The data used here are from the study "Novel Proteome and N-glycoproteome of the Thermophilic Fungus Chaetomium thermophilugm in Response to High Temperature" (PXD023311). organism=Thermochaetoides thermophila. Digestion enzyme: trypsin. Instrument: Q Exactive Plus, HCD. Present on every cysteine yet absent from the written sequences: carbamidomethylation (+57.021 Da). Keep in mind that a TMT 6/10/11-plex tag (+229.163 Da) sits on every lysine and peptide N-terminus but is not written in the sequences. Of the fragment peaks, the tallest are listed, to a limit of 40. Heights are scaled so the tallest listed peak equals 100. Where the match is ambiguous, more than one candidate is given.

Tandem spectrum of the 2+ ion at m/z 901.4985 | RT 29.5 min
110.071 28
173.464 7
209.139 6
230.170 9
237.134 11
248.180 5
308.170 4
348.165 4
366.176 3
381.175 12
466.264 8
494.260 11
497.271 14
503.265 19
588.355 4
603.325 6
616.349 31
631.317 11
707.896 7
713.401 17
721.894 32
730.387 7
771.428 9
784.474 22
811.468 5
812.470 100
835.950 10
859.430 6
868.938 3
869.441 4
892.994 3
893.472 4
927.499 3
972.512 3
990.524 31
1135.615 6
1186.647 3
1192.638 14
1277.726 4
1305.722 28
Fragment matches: 497.271 [y4] | 893.472 [y8] | 990.524 [y9] | 1186.647 [y11] | 503.265 [b3] | 616.349 [b4] | 713.401 [b5] | 812.470 [b6] | 1135.615 [b9] | 1192.638 [b10] | 1305.722 [b11] | 721.894 [b12++] | 771.428 [b13++] | 835.950 [b14++] | 972.512 [y9-H2O] | 588.355 [a4] | 784.474 [a6] | 1277.726 [a11] | 209.139 [internal HV-CO] | 237.134 [internal HV] | 308.170 [internal GIH] | 348.165 [internal HVE-H2O] | 366.176 [internal HVE] | 381.175 [internal PPEG] | 494.260 [internal PPEGI] | 631.317 [internal PPEGIH] | 110.071 [imm(H)] | 230.170 [intact tag]
Leading candidate: SGELPVPPEGIHVEL - secure, 99%
Mods: only the fixed ones | Chemical formula: C79[13C]4H133N18[15N]O25 | Calculated monoisotopic mass: 1800.9825 Da | Precursor error: -0.0 ppm | Backbone bonds with an ion: 11 of 14 | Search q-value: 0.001 | Protein: Peptidyl-prolyl cis-trans isomerase (CTHT_0027920, G0S7F1)